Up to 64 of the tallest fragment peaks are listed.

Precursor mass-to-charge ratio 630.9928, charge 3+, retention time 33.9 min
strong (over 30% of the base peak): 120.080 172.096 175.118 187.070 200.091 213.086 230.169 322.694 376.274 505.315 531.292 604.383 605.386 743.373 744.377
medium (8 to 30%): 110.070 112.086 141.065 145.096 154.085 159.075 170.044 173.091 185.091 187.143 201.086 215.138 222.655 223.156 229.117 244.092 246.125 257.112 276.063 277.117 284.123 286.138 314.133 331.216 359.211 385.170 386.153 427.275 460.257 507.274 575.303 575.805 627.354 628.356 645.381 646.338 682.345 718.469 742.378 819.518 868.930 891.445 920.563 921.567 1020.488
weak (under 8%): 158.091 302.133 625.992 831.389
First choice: [TMT6plex]-ETAPDFELDAELRR
Certainty: 0.99
Other contenders: none
Mods: a TMT 6/10/11-plex tag on the N-terminus
Precursor error: -6.4 ppm
Matched intensity: 34%
Bond coverage: 8 of 13
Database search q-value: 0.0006
Measured neutral mass: 1889.957 Da
Stretches of unproven order: P4-D5, F6-D9, A10-E11
What each peak is: 112.086 = R-NH3 immonium | 120.080 = F immonium | 158.091 = y_1-NH3 | 175.118 = y_1 | 222.655 = y_3++ | 230.169 = cleaved tag | 284.123 = int APD | 322.694 = y_5++ | 331.216 = y_2 | 359.211 = b_1 | 385.170 = int TAPD | 427.275 = y_3-NH3 | 460.257 = b_2 | 531.292 = b_3 | 627.354 = y_5-NH3 | 742.378 = y_6-NH3 | 743.373 = b_5

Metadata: Protease used: trypsin. Fragmentation mode: HCD.